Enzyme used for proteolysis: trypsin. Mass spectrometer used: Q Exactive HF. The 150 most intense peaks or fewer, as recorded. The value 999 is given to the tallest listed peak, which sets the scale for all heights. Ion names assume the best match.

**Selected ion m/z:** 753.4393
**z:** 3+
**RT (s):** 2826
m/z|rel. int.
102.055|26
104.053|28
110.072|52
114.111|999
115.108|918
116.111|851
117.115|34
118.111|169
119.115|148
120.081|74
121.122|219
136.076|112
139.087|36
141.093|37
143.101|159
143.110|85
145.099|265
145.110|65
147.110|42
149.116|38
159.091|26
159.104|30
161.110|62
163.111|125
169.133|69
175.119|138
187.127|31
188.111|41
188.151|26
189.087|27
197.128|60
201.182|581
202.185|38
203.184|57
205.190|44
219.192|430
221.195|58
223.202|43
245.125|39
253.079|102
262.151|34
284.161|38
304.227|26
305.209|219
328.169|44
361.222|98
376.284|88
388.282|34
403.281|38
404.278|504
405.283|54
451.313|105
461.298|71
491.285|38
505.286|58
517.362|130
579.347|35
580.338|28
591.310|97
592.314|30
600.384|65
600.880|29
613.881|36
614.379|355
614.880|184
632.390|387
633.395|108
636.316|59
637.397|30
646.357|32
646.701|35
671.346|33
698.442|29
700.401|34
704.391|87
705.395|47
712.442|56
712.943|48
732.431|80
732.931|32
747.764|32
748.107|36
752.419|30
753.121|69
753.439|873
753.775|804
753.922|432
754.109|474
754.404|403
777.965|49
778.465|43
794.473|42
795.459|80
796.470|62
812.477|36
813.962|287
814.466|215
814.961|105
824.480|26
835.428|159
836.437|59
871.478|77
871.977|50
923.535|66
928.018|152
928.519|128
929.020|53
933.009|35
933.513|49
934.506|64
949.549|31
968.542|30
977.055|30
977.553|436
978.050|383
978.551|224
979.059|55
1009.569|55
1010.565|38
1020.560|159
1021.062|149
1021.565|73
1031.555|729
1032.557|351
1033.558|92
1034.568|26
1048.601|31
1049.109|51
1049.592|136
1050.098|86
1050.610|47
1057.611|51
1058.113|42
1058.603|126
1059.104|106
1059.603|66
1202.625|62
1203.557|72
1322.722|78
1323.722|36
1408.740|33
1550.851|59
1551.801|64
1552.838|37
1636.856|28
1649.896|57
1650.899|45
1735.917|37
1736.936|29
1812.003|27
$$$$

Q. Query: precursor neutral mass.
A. 2257.296 Da, from (m/z − 1.00728) × 3.

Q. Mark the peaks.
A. 175.119 (y1); 262.151 (y2); 361.222 (y3); 591.310 (y5); 704.391 (y6); 835.428 (y7); 934.506 (y8); 1031.555 (y9); 732.431 (y10^2); 813.962 (y11^2); 871.478 (y12^2); 928.018 (y13^2); 404.278 (b1); 517.362 (b2); 632.390 (b3); 795.459 (b4); 614.379 (b5^2); 712.442 (b7^2); 777.965 (b8^2); 949.549 (b11^2); 245.125 (y2-NH3); 376.284 (a1); 747.764 (parent-NH3^3); 753.439 (parent^3); 169.133 (int. PV-CO); 197.128 (int. PV); 328.169 (int. PVM); 671.346 (int. PVMITE); 824.480 (int. LDYK[iTRAQ8plex]); 102.055 (imm E); 104.053 (imm M); 136.076 (imm Y); 114.111 (reporter ion); 115.108 (reporter ion); 116.111 (reporter ion); 117.115 (reporter ion); 118.111 (reporter ion); 119.115 (reporter ion); 121.122 (reporter ion); 405.283 (b1 isotope); 592.314 (y5 isotope); 614.880 (b5^2 isotope); 633.395 (b3 isotope); 705.395 (y6 isotope); 712.943 (b7^2 isotope); 732.931 (y10^2 isotope); 753.775 (parent^3 isotope); 754.109 (parent^3 2nd isotope); 778.465 (b8^2 isotope); 814.466 (y11^2 isotope); 814.961 (y11^2 2nd isotope); 836.437 (y7 isotope); 871.977 (y12^2 isotope); 928.519 (y13^2 isotope); 929.020 (y13^2 2nd isotope); 1032.557 (y9 isotope); 1033.558 (y9 2nd isotope); 1034.568 (y9 3rd isotope)

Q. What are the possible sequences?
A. [iTRAQ8plex]-VLDYK[iTRAQ8plex]PVMITEVSR (confidence 0.99)